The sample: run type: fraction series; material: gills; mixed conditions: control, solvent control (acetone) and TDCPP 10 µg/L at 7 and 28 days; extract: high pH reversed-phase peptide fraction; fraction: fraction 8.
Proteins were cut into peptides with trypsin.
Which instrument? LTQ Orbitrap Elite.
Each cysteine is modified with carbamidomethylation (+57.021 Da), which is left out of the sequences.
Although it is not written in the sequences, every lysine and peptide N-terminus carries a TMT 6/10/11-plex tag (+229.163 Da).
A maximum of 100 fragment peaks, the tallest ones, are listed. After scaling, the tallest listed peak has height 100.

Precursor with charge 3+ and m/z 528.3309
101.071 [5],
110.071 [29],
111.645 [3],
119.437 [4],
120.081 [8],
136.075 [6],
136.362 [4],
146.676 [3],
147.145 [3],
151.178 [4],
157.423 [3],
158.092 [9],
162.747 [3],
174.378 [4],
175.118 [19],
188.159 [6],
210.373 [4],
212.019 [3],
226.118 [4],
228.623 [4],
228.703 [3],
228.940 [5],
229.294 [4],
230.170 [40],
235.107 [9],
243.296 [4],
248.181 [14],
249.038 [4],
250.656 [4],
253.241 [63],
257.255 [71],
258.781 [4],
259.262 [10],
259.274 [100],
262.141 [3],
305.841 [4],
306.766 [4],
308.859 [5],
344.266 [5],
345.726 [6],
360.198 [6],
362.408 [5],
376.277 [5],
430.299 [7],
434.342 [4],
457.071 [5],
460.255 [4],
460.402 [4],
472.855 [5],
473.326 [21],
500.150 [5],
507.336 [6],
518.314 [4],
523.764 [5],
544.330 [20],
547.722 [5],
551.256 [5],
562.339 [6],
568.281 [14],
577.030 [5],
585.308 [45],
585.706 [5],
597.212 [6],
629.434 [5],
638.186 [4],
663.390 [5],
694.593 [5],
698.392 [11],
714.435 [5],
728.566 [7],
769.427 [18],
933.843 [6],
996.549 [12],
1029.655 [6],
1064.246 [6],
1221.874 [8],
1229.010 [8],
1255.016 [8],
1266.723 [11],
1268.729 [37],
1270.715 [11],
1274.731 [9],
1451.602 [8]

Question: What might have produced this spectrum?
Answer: KQVALPQQGR (prob. 0.99)

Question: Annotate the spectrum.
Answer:
* 101.071 = immonium Q
* 158.092 = y1-NH3
* 175.118 = y1
* 230.170 = tag ion
* 360.198 = y3
* 568.281 = y5-NH3
* 585.308 = y5
* 698.392 = y6
* 769.427 = y7
* 996.549 = y9